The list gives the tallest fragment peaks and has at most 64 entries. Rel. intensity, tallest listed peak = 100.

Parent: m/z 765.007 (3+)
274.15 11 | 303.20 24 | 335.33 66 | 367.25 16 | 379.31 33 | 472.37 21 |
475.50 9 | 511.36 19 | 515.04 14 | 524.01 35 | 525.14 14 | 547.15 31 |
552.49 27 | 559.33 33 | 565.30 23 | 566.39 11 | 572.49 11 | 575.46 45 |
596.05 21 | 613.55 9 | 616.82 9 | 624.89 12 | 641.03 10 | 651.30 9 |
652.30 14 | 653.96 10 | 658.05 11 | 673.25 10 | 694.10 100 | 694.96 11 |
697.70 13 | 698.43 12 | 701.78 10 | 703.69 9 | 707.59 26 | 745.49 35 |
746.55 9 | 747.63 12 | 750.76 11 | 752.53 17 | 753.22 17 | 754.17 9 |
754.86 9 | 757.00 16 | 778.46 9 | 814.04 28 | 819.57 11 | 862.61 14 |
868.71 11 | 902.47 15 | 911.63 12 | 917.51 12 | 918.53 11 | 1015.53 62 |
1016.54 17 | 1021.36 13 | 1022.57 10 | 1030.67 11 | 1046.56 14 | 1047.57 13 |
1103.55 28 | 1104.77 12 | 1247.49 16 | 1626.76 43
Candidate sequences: {"RPGS[Phospho]GGGGAGGGGGGAGPGFGESPSLR": "90%"}
PTMs: phosphorylation on S4 | Intensity explained: 36% | Cleavages seen: 6 of 26 | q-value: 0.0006
Assigned peaks: b17-98^2+ = 575.46 | y7 = 745.49 | y10^2+ = 524.01 | y5 = 559.33 | b16-98^2+ = 547.15 | y11 = 1103.55 | y20-18^2+ = 814.04 | y11^2+ = 552.49 | b16^2+ = 596.05 | y4 = 472.37 | b15-98^2+ = 511.36 | b17 = 1247.49 | b23-18^2+ = 902.47 | b23-98^2+ = 862.61 | b19-98^2+ = 652.30 | y10 = 1046.56 | b23^2+ = 911.63 | y16^2+ or b19^2+ = 701.78 | y15^2+ or b18^2+ = 673.25 | y7 iso1 = 746.55 | y9^2+ = 475.50

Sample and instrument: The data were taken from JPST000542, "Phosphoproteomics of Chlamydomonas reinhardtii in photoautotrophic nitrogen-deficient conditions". Digested with trypsin. MS/MS acquired on LTQ Orbitrap. The fragment scans are low resolution (about ±0.5 m/z).